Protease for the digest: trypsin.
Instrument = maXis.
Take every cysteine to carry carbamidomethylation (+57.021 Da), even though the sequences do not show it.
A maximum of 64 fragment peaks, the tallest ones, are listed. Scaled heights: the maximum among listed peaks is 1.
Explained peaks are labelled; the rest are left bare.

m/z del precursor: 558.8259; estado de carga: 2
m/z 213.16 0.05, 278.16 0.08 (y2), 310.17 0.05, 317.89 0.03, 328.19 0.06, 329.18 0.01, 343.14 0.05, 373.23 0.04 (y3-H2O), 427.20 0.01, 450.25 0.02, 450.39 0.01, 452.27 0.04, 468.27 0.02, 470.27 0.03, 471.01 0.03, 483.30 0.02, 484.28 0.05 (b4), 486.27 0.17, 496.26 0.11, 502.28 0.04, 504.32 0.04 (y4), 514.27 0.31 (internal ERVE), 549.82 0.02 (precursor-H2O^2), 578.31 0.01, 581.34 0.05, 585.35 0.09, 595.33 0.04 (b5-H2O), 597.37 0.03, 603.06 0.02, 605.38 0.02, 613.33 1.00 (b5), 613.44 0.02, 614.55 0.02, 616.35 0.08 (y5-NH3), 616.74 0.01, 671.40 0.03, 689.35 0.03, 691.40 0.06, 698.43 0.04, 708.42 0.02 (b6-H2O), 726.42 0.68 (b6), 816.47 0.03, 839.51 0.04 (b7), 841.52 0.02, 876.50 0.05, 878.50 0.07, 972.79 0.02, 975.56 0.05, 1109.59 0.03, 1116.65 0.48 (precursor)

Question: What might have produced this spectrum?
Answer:
1. VERVEIIMK (85%)

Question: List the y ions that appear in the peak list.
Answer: y2 and y4.

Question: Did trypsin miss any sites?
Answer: Yes; the enzyme missed 1, after R3.

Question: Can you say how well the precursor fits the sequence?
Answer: Using the theoretical m/z of 558.8259, one obtains an error of 0.0 ppm.